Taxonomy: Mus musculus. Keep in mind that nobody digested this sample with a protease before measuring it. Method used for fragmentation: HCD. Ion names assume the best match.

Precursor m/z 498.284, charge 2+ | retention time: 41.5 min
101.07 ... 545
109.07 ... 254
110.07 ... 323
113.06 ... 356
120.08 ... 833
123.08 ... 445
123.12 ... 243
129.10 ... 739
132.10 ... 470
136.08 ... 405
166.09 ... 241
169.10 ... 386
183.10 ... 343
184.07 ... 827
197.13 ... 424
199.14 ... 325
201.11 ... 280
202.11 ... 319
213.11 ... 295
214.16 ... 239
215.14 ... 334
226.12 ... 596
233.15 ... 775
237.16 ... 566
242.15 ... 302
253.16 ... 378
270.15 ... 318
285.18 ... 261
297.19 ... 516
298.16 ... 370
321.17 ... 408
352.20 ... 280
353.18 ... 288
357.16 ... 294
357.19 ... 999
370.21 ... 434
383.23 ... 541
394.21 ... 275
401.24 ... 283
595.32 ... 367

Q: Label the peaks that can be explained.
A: y1+ (132.10); y2+ (233.15); y4+ (401.24); b2+ (242.15); b3+ (370.21); b5+ (595.32); y2-H2O+ (215.14); y4-H2O+ (383.23); b3-H2O+ (352.20); b3-NH3+ (353.18); a1+ (101.07); a2+ (214.16); PAT internal (270.15); PQPA internal (394.21)

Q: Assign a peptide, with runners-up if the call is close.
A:
1. QLQPQPATL	very strong

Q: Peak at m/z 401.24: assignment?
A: That peak, m/z 401.24, is y4+: the last 4 residues (PATL), charge 1+.

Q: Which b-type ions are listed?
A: b2, b3 and b5.

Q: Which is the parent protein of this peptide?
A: Numb-like protein (Numbl, O08919), residues 520 to 528.

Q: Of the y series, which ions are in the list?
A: y1, y2 and y4.